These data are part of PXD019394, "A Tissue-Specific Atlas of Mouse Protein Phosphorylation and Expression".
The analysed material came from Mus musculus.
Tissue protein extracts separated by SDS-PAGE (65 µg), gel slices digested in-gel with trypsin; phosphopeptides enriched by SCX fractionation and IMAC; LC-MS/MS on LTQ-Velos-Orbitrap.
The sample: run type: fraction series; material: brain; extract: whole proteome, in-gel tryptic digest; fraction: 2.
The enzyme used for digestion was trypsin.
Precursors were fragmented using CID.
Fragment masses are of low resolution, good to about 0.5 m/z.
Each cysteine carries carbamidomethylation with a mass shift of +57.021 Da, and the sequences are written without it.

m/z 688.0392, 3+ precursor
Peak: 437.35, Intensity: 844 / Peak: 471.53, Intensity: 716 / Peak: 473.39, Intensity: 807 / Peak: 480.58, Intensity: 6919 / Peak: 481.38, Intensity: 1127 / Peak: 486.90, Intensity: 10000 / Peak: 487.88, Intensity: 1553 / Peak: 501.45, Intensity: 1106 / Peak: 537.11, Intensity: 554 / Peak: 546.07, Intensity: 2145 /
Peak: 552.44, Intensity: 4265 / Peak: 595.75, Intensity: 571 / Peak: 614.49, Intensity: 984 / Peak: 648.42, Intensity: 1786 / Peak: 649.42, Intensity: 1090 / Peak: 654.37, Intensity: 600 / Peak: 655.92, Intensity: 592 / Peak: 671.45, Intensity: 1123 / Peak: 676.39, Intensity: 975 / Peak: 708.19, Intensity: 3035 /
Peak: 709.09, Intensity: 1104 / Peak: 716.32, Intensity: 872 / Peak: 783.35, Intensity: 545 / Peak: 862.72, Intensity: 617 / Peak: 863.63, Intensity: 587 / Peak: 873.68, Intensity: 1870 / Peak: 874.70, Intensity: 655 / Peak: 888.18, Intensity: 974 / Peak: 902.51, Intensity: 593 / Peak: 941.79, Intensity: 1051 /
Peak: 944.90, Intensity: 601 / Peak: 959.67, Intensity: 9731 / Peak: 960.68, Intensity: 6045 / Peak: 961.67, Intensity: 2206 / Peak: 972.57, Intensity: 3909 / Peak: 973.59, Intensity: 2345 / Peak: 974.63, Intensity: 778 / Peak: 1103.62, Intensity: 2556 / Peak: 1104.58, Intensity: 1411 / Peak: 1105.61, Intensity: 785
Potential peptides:
  CVQFLPQVMPTFLNVIR 90%
Formula: C95H152N24O23S2
Precursor error: +2.6 ppm
Share of listed intensity explained: 76%
Bond coverage: 8 of 16
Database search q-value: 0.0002
Peak annotations: 437.35: b7(2+) | 471.53: y8-H2O(2+) | 480.58: y8(2+) | 486.90: b8(2+) | 501.45: y4 | 537.11: y9-H2O(2+) | 546.07: y9(2+) | 552.44: b9(2+) | 595.75: y10(2+) | 614.49: y5 | 648.42: b5 | 708.19: y12(2+) | 862.72: y7 | 888.18: b15(2+) | 959.67: y8 | 960.68: y8 M+1 | 972.57: b8 | 973.59: b8 M+1 | 1103.62: b9 | 1104.58: b9 M+1